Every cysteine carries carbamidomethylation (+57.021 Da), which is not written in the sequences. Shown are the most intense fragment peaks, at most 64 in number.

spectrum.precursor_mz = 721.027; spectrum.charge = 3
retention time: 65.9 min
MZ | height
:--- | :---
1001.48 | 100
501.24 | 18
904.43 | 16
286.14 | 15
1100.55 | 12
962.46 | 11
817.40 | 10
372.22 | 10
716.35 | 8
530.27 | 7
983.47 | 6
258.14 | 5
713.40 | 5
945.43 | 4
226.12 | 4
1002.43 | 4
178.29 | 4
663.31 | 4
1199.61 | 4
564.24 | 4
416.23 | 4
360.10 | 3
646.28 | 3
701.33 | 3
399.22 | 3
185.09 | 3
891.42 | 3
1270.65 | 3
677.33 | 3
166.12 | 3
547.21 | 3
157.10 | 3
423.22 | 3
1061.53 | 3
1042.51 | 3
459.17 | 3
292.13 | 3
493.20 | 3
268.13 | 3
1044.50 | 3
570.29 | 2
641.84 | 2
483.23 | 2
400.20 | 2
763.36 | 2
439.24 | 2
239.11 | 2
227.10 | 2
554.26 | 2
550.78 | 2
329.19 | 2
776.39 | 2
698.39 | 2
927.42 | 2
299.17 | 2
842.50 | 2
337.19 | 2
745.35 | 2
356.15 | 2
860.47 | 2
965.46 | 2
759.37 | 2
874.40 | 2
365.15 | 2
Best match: DGIISNYQAVVPSTWNSGPR
Confidence: near certain
Modifications: none; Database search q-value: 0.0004; Measured neutral mass: 2160.059 Da; Order not shown by the fragments: D1-I3, S5-Y7, G18-R20
Interpreted peaks:
157.10  int. PS-CO
185.09  int. PS
258.14  a3
268.13  b3-H2O
286.14  b3
292.13  int. YQ
299.17  int. QAV
329.19  y3
365.15  int. SNY
399.22  b4
400.20  y7-H2O++
416.23  y4
493.20  int. SNYQ
501.24  y9++
530.27  y5
550.78  y10++
716.35  y6
745.35  b7-H2O
763.36  b7
817.40  y7
874.40  b8-NH3
891.42  b8
904.43  y8
945.43  b9-NH3
962.46  b9
983.47  y9-H2O
1001.48  y9
1044.50  b10-NH3
1061.53  b10
1100.55  y10
1199.61  y11
1270.65  y12

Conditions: The sample was obtained from Escherichia coli. Sample conditions: run type: fraction series; strain: K12; material: affinity pull-down eluate from cell lysate; genotype: SPA-tagged yacL; treatment: anti-FLAG pull-down, bait YacL; extract: sulfo-SDA crosslinked tryptic peptides, peptide size exclusion fraction; fraction: SEC fraction 09. Digestion was done with trypsin. MS instrument: Orbitrap Fusion Lumos.